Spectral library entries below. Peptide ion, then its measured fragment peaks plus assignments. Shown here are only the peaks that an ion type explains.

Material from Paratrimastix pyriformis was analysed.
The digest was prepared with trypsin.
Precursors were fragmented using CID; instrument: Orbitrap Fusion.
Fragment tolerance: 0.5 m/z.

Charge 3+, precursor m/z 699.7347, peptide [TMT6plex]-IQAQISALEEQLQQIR
288.24 (105) (y2)
416.22 (261) (y3)
527.32 (80) (y4-NH3)
528.02 (166) (b8++)
544.28 (329) (y4)
592.27 (111) (b9++)
656.84 (162) (b10++)
657.55 (84) (y5)
670.32 (82) (b4)
777.46 (667) (b12++)
783.59 (125) (b5)
841.58 (97) (b13++)
870.54 (40) (b6)
905.67 (318) (b14++)
914.59 (63) (y7)
941.49 (41) (b7)
962.14 (999) (b15++)
1043.69 (51) (y8)
1054.46 (85) (b8)
1183.74 (43) (b9)
1553.90 (38) (b12)
Confidence: 99%

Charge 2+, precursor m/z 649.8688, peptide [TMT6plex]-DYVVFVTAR
229.20 (61) (y2-NH3)
246.24 (46) (y2)
330.26 (235) (y3-NH3)
345.28 (500) (b1)
347.32 (67) (y3)
429.28 (49) (y4-NH3)
446.30 (74) (y4)
480.28 (147) (a2)
508.25 (348) (b2)
576.34 (53) (y5-NH3)
579.34 (88) (a3)
593.33 (254) (y5)
607.30 (524) (b3)
608.37 (48) (b3 isotope)
640.87 (509) (precursor-H2O++)
692.32 (337) (y6)
693.38 (37) (y6 isotope)
706.48 (999) (b4)
791.45 (367) (y7)
792.65 (32) (y7 isotope)
825.49 (41) (a5)
853.48 (790) (b5)
924.58 (42) (a6)
952.62 (617) (b6)
954.67 (772) (y8)
1035.66 (161) (b7-H2O)
1053.76 (203) (b7)
1106.69 (180) (b8-H2O)
1124.68 (63) (b8)
Confidence: 99%

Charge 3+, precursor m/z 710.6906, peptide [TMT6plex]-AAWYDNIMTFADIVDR
290.21 (172) (y2)
389.26 (212) (y3)
468.75 (39) (y8++)
475.77 (153) (b6++)
502.27 (78) (y4)
525.46 (61) (y9-H2O++)
532.48 (999) (b7++)
534.40 (181) (y9++)
558.41 (105) (b3)
559.35 (48) (b3 isotope)
598.01 (272) (b8++)
617.27 (295) (y5)
618.34 (83) (y5 isotope)
648.05 (147) (y11++)
648.75 (338) (b9++)
688.38 (366) (y6)
689.31 (177) (y6 isotope)
721.37 (80) (b4)
757.60 (297) (b11++)
835.44 (271) (y7)
871.68 (208) (b13++)
920.90 (144) (b14++)
936.55 (290) (y8)
950.50 (410) (b6)
951.60 (218) (b6 isotope)
1049.56 (97) (y9-H2O)
1050.51 (103) (y9-NH3)
1067.62 (352) (y9)
1068.59 (217) (y9 isotope)
1194.62 (51) (b8)
1195.70 (45) (b8 isotope)
Confidence: 99%

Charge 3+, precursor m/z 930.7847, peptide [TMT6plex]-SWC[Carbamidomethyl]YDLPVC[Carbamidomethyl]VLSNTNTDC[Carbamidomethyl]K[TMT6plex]
376.32 (117) (y1)
475.34 (97) (a2)
536.34 (224) (y2)
584.70 (115) (y8++)
632.33 (108) (y9-H2O++)
651.33 (281) (y3)
752.40 (301) (y4)
753.36 (102) (y4 isotope)
755.72 (375) (b10++)
761.99 (135) (y11-H2O++)
849.51 (96) (y5-NH3)
855.76 (418) (b12++)
866.35 (448) (y5)
867.39 (170) (y5 isotope)
869.10 (401) (y13++)
916.49 (94) (y14-H2O++)
941.33 (133) (b5)
963.19 (796) (b14++)
967.43 (255) (y6)
968.41 (148) (y6 isotope)
1054.55 (999) (b6)
1055.66 (836) (b6 isotope)
1063.52 (192) (y7-H2O)
1064.66 (262) (y16++)
1070.93 (258) (b16++)
1081.55 (245) (y7)
1082.44 (80) (y7 isotope)
1151.52 (288) (b7)
1152.52 (125) (b7 isotope)
1168.65 (291) (y8)
1169.63 (171) (y8 isotope)
1250.67 (196) (b8)
1264.65 (120) (y9-NH3)
1265.81 (84) (y9-NH3 isotope)
1509.76 (180) (b10)
1510.76 (85) (b10 isotope)
1622.84 (149) (b11)
1623.90 (138) (b11 isotope)
Confidence: 99%